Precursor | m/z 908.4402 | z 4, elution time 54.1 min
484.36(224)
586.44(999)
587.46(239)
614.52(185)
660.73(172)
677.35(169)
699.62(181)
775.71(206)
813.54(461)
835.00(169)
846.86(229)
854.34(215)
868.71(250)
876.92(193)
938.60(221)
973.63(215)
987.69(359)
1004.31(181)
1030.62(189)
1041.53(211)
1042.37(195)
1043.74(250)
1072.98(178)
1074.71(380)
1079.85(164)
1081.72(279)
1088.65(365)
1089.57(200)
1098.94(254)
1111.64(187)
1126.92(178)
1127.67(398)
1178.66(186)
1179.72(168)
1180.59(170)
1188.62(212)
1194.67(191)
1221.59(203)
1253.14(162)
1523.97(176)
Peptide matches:
- IQKLESDVSTQM(ox)EYC(cam)RTPC(pam)TVTC(cam)NIPVVSGK (0.35)
- other (0.65)
Precursor neutral mass: 3629.732 Da
Peak assignments: 586.44 y6, 813.54 y8, 973.63 y9, 1074.71 y10, 1127.67 y19^2+, 835.00 b14^2+, 1043.74 b17^2+, 699.62 y7 or b6, 587.46 y6 isotope

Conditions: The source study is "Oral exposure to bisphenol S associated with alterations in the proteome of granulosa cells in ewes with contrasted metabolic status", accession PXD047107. Species sampled: Ovis aries. Experimental condition: strain: Ile-de-France; material: granulosa cells from preovulatory follicles; fraction: gel band 2. The protease used was trypsin. Spectra were acquired on LTQ Orbitrap Velos. Fragment m/z values are accurate only to about 0.5.